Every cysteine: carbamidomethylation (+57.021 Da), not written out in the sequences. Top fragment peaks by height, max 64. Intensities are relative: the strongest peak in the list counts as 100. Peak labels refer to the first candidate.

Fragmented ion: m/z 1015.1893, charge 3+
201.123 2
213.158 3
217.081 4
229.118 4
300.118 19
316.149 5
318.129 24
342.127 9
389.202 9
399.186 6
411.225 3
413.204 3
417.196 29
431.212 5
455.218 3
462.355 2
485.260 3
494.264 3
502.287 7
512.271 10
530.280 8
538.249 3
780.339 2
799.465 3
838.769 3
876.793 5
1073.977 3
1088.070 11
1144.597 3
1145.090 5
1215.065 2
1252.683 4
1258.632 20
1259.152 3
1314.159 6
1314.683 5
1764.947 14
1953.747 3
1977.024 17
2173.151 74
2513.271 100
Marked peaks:
  799.465 y7+
  1252.683 y11+
  1764.947 y16+
  1977.024 y18+
  2173.151 y20+
  1144.597 y21++
  318.129 b3+
  417.196 b4+
  530.280 b5+
  300.118 b3-H2O+
  399.186 b4-H2O+
  512.271 b5-H2O+
  389.202 a4+
  502.287 a5+
  201.123 int(EV-CO)
  213.158 int(VL)
  217.081 int(SE)
  229.118 int(EV)
  316.149 int(SEV)
  342.127 int(PED)
  411.225 int(APEL)
  413.204 int(PSEV)
  538.249 int(PEDPV)
  1145.090 y21++ 13C
Assignment: TSEVLPEDPVPDNLIGDRAPELPSEVVR
Match confidence: high
Modifications: none | Elemental formula: C132H215N35O47 | Theoretical neutral mass: 3042.5510 Da | Precursor error: -1.6 ppm | Matched intensity: 60% | Bonds covered: 9 of 27 | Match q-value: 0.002 | Protein match: Ribosome hibernation promotion factor (hpf, P47908) | Location: 109-136 | Measured neutral mass: 3042.546 Da | Stretches of unproven order: T1-E3, P6-E7, P9-V10, P11-D12, N13-D17, R18-E21, L22-R28

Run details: Species listed for the study: Synechococcus sp. and Picosynechococcus sp. PCC 7002. Experimental condition: strain: PCC 7002; material: cells; medium: A+ medium, 37 °C, continuous light; treatment: biotin-phenol 2.5 mM 30 min then H2O2 10 mM 1 min (APEX2 labelling); extract: streptavidin enrichment of biotinylated proteins, on-bead trypsin digest. Protein digestion was performed with trypsin. The instrument used was Q Exactive HF-X. Processing: isotope clusters collapsed and converted to charge 1; other peaks left as measured.